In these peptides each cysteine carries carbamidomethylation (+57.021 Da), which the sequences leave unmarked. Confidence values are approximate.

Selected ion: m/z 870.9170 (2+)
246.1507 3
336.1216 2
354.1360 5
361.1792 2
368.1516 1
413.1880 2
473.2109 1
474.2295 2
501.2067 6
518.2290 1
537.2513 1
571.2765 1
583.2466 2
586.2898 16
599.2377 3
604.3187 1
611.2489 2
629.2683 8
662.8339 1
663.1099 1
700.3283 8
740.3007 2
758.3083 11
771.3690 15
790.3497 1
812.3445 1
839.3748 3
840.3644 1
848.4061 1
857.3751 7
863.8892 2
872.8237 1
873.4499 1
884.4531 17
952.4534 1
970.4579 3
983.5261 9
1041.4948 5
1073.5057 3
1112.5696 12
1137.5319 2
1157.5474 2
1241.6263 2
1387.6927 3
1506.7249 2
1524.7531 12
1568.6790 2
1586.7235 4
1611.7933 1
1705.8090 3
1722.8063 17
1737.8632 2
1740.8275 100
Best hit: ESHFQEVLANPQDAR 0.99
Elemental formula: C74H113N23O26
Precursor mass error: -1.9 ppm
Cleavages seen: 11 of 14
Taxon: Mus musculus
Order not shown by the fragments: P11-Q12, D13-R15
Fragment ions:
361.18,y3+
586.29,y5+
700.33,y6+
771.37,y7+
884.45,y8+
983.53,y9+
1112.57,y10+
1387.69,y12+
1524.75,y13+
1611.79,y14+
354.14,b3+
501.21,b4+
629.27,b5+
758.31,b6+
857.38,b7+
970.46,b8+
1041.49,b9+
1506.72,y13-H2O+
611.25,b5-H2O+
740.30,b6-H2O+
839.37,b7-H2O+
952.45,b8-H2O+
1137.53,b10-H2O+
473.21,a4+
1740.83,prec+
413.19,internal-HFQ

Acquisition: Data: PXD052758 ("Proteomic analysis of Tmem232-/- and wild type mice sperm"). Sample species: Mus musculus. Peptides were produced with trypsin as the protease. Measured on timsTOF Pro. Fragments with a clear isotope pattern were recalculated as singly charged ions.